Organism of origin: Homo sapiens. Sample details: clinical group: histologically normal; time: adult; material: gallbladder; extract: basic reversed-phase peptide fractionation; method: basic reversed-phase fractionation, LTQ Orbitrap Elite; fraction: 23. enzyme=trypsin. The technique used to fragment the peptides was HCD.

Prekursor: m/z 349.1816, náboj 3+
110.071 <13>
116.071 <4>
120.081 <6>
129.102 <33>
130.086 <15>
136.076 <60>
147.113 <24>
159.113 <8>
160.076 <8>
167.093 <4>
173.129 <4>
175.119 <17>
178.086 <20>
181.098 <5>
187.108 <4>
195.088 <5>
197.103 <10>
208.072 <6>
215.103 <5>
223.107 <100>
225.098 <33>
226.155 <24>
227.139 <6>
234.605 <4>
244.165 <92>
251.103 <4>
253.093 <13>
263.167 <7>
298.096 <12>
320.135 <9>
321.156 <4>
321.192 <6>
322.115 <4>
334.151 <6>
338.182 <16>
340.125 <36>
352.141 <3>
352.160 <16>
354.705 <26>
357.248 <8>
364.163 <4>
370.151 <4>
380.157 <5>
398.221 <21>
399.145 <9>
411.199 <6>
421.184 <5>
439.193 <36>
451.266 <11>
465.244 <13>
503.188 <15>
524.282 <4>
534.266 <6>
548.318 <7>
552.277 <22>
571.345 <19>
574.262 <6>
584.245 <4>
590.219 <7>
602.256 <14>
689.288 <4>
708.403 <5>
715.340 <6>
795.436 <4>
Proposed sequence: SYSHDVLPK
Reliability: 0.99
PTMs: none; Chemical formula: C47H72N12O15; Share of listed intensity explained: 71%; Cleavages seen: 7 of 8; Measured neutral mass: 1044.523 Da; Residues the ladder does not order: S1-Y2
Peak identities: 223.11 [a2], 244.17 [y2], 136.08 [imm Y], 340.13 [int SHD], 439.19 [int SHDV], 129.10 [y1-18], 225.10 [int SH], 354.71 [y6^2+], 147.11 [y1], 226.16 [y2-18], 398.22 [y7^2+], 571.35 [y5], 352.16 [int HDV], 503.19 [int YSHD], 130.09 [y1-17], 253.09 [int HD], 110.07 [imm H], 465.24 [int HDVL], 197.10 [int SH-28], 357.25 [y3], 590.22 [b5], 227.14 [y2-17], 708.40 [y6], 215.10 [int DV], 251.10 [b2], 689.29 [b6], 187.11 [int DV-28], 322.12 [int SHD-18], 795.44 [y7]